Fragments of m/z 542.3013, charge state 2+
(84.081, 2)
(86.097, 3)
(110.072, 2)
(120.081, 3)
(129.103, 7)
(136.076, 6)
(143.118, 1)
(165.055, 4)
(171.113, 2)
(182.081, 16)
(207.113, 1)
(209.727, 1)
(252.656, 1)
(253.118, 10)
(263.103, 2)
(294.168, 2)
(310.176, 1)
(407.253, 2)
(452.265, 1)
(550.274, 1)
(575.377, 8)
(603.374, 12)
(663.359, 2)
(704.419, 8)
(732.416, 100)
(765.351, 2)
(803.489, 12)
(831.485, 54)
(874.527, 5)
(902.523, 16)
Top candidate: HRLPVEVAY (0.99)
Mass error: +0.7 ppm; Cleavages seen: 7 of 8; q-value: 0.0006; Source protein: Plectin (PLEC, Q15149); Taxon: Homo sapiens; Neutral mass: 1082.588 Da; Residues whose order the peaks leave open: H1-R2
Peak identities: 86.097 imm. L/I, 110.072 imm. H, 136.076 imm. Y, 143.118 internal VA-CO, 171.113 internal VA, 182.081 y(1), 252.656 b(4)++, 253.118 y(2), 294.168 b(2), 407.253 b(3), 575.377 a(5), 603.374 b(5), 704.419 a(6), 732.416 b(6), 803.489 a(7), 831.485 b(7), 874.527 a(8), 902.523 b(8)

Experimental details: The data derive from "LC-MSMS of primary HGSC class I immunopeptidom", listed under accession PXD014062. The analysed material came from Homo sapiens. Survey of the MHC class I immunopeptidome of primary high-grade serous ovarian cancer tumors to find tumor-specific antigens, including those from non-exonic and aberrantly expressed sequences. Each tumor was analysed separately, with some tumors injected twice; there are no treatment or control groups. The sample: material: ovarian tumor tissue; clinical group: high-grade serous ovarian carcinoma; extract: MHC class I immunoprecipitated peptides (W6/32). The spectra come from peptides that were not subjected to protease digestion. The spectra were recorded on Q Exactive HF.